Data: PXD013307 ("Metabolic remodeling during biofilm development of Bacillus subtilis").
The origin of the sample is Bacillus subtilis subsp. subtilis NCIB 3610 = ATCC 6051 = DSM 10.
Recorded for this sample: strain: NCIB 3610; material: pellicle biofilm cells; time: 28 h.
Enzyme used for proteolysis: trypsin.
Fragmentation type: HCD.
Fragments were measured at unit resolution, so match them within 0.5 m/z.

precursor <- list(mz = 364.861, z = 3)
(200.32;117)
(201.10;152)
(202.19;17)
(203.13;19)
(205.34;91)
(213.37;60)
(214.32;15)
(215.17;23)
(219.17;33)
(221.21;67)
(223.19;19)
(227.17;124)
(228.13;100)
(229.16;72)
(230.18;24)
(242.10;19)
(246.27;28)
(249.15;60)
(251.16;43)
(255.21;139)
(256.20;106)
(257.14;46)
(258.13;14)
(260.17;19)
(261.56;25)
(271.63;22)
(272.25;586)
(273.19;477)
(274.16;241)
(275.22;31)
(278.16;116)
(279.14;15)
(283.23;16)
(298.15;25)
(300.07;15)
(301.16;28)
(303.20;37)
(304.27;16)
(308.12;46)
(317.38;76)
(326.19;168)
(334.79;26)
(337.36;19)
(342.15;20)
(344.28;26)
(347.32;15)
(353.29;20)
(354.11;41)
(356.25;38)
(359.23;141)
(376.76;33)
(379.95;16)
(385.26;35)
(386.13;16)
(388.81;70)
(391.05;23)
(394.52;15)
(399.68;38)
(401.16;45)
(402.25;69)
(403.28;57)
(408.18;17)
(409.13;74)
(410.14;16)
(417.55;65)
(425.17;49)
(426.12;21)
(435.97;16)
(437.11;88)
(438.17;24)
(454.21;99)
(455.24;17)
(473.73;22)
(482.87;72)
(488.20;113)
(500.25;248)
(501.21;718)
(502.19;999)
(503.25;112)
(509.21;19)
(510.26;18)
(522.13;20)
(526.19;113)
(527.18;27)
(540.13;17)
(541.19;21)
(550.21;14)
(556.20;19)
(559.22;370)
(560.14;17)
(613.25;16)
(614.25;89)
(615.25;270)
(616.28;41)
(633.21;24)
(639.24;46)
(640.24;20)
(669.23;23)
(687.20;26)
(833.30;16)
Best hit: KMGHITFMK
Conf.: 99%
PTMs: none
Elemental formula: C49H81N13O11S2
Theoretical neutral mass: 1091.5620 Da
Share of listed intensity explained: 8%
Bond coverage: 4 of 8
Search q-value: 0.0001
Protein match: N5-carboxyaminoimidazole ribonucleotide synthase (purK, P12045)
Position in protein: 349-357
Order not shown by the fragments: K1-H4, M8-K9
Fragment annotation:
y2+ 278.16
precursor-H2O+++ 359.23
y3+ 425.17
b4+ 454.21
b4+ iso1 455.24
y4+ 526.19
y4+ iso1 527.18
y5+ 639.24
y5+ iso1 640.24